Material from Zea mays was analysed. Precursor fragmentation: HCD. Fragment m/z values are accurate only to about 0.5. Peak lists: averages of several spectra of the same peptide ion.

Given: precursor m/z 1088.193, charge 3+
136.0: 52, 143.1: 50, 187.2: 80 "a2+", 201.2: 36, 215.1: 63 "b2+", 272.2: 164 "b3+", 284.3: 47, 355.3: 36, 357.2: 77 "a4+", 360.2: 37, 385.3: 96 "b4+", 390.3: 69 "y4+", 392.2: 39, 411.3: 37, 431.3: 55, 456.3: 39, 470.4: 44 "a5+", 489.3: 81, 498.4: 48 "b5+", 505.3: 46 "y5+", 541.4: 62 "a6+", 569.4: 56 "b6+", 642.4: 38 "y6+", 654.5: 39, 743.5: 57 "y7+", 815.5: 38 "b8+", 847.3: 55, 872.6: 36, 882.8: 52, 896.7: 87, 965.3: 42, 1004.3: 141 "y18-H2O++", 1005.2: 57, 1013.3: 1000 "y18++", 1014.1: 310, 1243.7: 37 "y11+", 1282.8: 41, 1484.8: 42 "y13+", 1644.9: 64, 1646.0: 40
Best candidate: DVGILAMDIYFPPSC(cam)VLQEELETHDGVSK
P(correct): 0.99
Modifications: carbamidomethylation on C15; Molecular formula: C144H224N34O48S2; Monoisotopic mass: 3261.5574 Da; Bonds covered: 13 of 28